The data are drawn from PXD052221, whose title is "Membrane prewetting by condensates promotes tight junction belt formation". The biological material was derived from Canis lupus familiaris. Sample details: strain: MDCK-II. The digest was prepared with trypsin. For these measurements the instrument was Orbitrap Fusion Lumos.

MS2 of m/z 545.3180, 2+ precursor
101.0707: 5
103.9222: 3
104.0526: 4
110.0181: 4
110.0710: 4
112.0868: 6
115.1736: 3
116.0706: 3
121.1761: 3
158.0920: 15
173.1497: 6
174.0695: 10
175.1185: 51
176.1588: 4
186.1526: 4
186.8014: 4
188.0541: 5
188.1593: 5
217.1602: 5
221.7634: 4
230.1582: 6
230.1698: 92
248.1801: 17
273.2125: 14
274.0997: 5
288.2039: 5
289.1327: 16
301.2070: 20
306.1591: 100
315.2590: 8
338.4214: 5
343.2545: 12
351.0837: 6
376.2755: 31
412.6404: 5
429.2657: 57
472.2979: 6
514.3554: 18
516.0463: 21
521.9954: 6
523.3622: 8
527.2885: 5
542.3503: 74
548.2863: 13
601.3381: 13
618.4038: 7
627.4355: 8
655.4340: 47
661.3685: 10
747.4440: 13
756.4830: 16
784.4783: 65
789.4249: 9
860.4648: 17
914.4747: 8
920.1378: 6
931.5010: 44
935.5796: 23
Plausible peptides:
1. (+229.16)-AQLLEMR (90%)
2. (+229.16)-AQILEMR (10%)
Mass alone cannot separate the I and L versions.
Mods: a TMT 6/10/11-plex tag on the N-terminus | Mass error: -0.1 ppm | Explained intensity: 65% | Precursor neutral mass: 1088.621 Da | Residues whose order the peaks leave open: none
Annotated peaks (top candidate):
| m/z | ion |
|---|---|
| 101.0707 | immonium Q |
| 104.0526 | immonium M |
| 112.0868 | immonium R-17 |
| 158.0920 | y1-17 |
| 175.1185 | y1 |
| 230.1698 | cleaved tag |
| 273.2125 | a1 |
| 289.1327 | y2-17 |
| 301.2070 | b1 |
| 306.1591 | y2 |
| 429.2657 | b2 |
| 514.3554 | a3 |
| 542.3503 | b3 |
| 548.2863 | y4 |
| 627.4355 | a4 |
| 655.4340 | b4 |
| 661.3685 | y5 |
| 756.4830 | a5 |
| 784.4783 | b5 |
| 789.4249 | y6 |